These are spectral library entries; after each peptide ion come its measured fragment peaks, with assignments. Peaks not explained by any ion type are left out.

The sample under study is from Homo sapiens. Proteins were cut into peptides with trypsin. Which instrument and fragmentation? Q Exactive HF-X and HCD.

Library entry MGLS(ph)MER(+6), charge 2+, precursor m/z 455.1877
(255.626 1) <y4-H3PO4(2+)>
(302.153 1) <b3>
(310.183 4) <y2>
(312.169 3) <y5-H3PO4(2+)>
(340.678 5) <y6-H3PO4(2+)>
(371.175 1) <b4-H3PO4>
(406.197 2) <p-H3PO4(2+)>
(441.223 7) <y3>
(510.244 27) <y4-H3PO4>
(608.221 6) <y4>
(623.329 19) <y5-H3PO4>
(680.350 100) <y6-H3PO4>
(778.328 7) <y6>
ID confidence: confident

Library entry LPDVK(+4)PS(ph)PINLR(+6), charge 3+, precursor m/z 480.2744
(211.145 3) <b2>
(213.087 36) <internal-PD>
(232.197 10) <internal-VK(+4)>
(294.223 3) <y2>
(309.706 9) <y5(2+)>
(312.156 22) <internal-PDV>
(347.224 2) <internal-DVK(+4)>
(392.744 3) <y7-H3PO4(2+)>
(408.266 15) <y3>
(410.748 2) <b8-H3PO4(2+)>
(441.732 14) <y7(2+)>
(442.579 34) <y11(3+)>
(444.276 7) <internal-PDVK(+4)>
(458.802 8) <y8-H3PO4(2+)>
(507.788 7) <y8(2+)>
(508.336 4) <y9-H3PO4(2+)>
(521.351 5) <y4>
(557.326 6) <y9(2+)>
(565.850 12) <y10-H3PO4(2+)>
(614.380 12) <y11-H3PO4(2+)>
(614.839 15) <y10(2+)>
(618.404 32) <y5>
(663.367 9) <y11(2+)>
(687.427 6) <y6-H3PO4>
(784.479 100) <y7-H3PO4>
(882.456 21) <y7>
(916.596 2) <y8-H3PO4>
ID confidence: confident